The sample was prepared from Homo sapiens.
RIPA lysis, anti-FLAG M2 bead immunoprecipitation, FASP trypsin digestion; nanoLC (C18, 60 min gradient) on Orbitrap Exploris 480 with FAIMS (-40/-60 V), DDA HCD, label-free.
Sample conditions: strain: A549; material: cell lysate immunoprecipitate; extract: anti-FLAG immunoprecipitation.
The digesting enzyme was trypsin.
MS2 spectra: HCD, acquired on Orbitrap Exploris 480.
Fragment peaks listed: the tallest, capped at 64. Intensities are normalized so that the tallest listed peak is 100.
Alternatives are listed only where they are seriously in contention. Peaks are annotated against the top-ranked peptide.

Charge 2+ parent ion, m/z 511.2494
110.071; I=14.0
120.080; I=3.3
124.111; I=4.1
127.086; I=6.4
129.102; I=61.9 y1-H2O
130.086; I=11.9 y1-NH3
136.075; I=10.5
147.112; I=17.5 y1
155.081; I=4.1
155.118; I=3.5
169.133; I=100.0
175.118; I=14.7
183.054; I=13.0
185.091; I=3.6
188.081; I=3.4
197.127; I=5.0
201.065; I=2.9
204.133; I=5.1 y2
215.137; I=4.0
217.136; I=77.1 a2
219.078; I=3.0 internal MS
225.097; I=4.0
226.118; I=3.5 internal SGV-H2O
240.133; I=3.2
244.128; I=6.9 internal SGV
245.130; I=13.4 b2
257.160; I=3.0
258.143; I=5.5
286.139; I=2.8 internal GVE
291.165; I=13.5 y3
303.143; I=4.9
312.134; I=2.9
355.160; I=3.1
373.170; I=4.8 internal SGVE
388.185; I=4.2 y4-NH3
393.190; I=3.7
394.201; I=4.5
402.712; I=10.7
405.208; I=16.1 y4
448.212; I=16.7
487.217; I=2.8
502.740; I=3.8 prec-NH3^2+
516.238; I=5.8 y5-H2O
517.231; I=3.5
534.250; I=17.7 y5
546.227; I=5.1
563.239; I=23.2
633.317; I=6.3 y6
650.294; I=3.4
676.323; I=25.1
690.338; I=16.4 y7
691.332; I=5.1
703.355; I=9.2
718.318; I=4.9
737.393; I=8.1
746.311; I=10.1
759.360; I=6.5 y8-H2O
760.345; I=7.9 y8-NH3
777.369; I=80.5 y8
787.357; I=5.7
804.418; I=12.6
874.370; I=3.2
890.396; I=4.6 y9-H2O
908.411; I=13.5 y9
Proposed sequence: LMSGVENSGK (very high, 99%)
Chemical formula: C41H72N12O16S
Calculated monoisotopic mass: 1020.4910 Da
Precursor mass error: -6.6 ppm
Explained intensity: 52%
Bond coverage: 9 of 9
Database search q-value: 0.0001
Protein: Activating signal cointegrator 1 (TRIP4, Q15650)
Residues whose order the peaks leave open: none